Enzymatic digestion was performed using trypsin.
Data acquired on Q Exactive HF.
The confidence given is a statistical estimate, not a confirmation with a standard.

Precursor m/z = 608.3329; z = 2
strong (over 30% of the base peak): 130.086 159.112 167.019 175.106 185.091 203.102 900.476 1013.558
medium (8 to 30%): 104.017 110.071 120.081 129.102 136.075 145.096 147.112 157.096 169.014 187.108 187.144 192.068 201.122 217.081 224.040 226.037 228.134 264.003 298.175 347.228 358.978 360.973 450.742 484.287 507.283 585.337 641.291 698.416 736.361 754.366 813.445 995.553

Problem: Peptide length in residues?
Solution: Number of residues: 11.

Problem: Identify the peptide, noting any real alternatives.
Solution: TTLSDLTHSLK (very high)

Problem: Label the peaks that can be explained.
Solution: 110.071: imm H; 129.102: y1-H2O; 130.086: y1-NH3; 147.112: y1; 175.106: a2; 185.091: b2-H2O; 201.122: int(LS); 203.102: b2; 298.175: b3-H2O; 347.228: y3; 450.742: y8++; 484.287: y4; 507.283: y9++; 585.337: y5; 698.416: y6; 813.445: y7; 900.476: y8; 995.553: y9-H2O; 1013.558: y9

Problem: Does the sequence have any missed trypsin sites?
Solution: Count: 0.

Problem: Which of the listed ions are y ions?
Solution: y1, y3, y4, y5, y6, y7, y8 and y9.

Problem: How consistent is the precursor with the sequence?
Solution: From the calculated m/z, 608.3326, an error of +0.5 ppm follows.